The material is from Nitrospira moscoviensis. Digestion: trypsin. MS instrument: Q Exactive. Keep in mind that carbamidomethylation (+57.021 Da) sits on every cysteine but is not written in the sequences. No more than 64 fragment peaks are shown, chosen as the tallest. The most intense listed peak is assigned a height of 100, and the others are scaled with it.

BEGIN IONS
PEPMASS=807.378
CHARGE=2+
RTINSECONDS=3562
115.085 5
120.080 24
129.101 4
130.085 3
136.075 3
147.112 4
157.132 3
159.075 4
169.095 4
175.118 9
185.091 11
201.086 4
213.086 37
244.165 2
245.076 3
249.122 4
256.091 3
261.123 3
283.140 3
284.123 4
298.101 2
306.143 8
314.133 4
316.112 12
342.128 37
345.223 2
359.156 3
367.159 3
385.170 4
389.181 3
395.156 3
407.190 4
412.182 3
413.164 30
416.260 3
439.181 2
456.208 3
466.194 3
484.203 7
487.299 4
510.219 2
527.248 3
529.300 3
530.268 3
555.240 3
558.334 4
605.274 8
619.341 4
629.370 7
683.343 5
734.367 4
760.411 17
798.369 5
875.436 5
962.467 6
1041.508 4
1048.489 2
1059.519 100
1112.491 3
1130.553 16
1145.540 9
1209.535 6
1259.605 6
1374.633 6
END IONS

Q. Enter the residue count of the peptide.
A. It has 17 residues.

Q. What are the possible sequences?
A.
* AAPDEAPSDMAAAAGLR - 0.99

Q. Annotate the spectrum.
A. 175.118: y1; 345.223: y3; 416.260: y4; 487.299: y5; 558.334: y6; 629.370: y7; 760.411: y8; 875.436: y9; 962.467: y10; 1059.519: y11; 530.268: y11++; 1130.553: y12; 1259.605: y13; 1374.633: y14; 484.203: b5; 555.240: b6; 1041.508: y11-H2O; 466.194: b5-H2O; 115.085: a2; 456.208: a5; 527.248: a6; 798.369: parent-H2O++; 169.095: internal AP; 185.091: internal PS; 201.086: internal EA; 213.086: internal PD; 245.076: internal DE; 284.123: internal APD; 298.101: internal DEA-H2O; 316.112: internal DEA; 342.128: internal PDE; 385.170: internal EAPS; 413.164: internal APDE; 510.219: internal PDEAP